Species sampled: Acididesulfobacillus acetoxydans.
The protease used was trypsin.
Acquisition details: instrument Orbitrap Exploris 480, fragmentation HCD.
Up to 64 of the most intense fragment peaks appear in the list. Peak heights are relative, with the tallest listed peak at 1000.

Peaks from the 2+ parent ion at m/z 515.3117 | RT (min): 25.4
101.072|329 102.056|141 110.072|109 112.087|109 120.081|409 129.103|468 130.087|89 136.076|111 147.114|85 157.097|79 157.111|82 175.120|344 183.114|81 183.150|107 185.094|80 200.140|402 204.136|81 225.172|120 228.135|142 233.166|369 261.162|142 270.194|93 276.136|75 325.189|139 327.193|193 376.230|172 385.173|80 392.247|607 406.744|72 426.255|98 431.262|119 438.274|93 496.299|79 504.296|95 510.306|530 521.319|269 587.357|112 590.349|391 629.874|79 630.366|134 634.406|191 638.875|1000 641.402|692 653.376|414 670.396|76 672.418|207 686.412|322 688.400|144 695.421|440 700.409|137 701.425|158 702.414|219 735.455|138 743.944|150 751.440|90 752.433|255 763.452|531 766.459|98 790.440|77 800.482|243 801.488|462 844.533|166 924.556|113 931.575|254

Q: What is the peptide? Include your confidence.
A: LFQPINIGK
Estimated confidence: 0.99

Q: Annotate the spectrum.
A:
147.114 → y(1)
204.136 → y(2)
431.262 → y(4)
641.402 → y(6)
261.162 → b(2)
129.103 → y(1)-H2O
130.087 → y(1)-NH3
752.433 → y(7)-NH3
233.166 → a(2)
101.072 → imm Q
120.081 → imm F

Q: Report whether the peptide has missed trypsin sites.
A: The peptide contains none.

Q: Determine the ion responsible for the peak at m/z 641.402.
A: The signal at m/z 641.402 corresponds to y(6), namely the last 6 residues (PINIGK), charge 1+.

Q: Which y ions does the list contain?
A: y1, y2, y4 and y6.